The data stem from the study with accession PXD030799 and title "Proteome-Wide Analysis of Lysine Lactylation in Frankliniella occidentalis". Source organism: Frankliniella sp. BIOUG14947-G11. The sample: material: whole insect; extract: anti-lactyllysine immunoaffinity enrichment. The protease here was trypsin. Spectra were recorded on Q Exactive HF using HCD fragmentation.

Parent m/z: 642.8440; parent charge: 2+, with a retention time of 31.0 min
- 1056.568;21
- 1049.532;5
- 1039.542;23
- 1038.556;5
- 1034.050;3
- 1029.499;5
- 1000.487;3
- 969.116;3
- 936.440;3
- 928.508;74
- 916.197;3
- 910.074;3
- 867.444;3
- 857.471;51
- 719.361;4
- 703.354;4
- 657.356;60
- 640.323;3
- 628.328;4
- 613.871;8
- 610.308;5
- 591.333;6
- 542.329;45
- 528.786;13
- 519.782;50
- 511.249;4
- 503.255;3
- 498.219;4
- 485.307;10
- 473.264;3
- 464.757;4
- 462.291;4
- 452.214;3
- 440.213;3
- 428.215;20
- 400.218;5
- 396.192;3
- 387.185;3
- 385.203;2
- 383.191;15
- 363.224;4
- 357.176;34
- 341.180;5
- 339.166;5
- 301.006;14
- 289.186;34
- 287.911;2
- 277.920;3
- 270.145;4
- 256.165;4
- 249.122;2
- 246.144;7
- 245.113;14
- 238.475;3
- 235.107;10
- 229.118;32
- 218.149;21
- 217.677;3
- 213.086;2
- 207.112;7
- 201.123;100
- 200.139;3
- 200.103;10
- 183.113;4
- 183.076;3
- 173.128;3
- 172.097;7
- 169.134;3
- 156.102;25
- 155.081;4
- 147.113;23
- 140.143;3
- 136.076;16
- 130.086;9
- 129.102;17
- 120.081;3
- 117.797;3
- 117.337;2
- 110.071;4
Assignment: DIQAK(+72.02)DGPVAAK
Confidence: 90%
Alternatives: none in contention
Mods: lactylation on K5
Molecular formula: C55H93N15O20
Precursor mass error: +1.0 ppm
Order not shown by the fragments: D1-I2, P8-V9
What each peak is: [(147.113, "y1"), (218.149, "y2"), (289.186, "y3"), (485.307, "y5"), (542.329, "y6"), (657.356, "y7"), (857.471, "y8"), (928.508, "y9"), (464.757, "y9^2+"), (1056.568, "y10"), (528.786, "y10^2+"), (229.118, "b2"), (357.176, "b3"), (428.215, "b4"), (628.328, "b5"), (129.102, "y1-18"), (130.086, "y1-17"), (200.139, "y2-18"), (640.323, "y7-17"), (1038.556, "y10-18"), (1039.542, "y10-17"), (519.782, "y10-18^2+"), (339.166, "b3-18"), (440.213, "b8-18^2+"), (1049.532, "b10-18"), (201.123, "a2"), (400.218, "a4"), (155.081, "internal GP"), (200.103, "internal QA"), (387.185, "internal AK(+72.02)D")]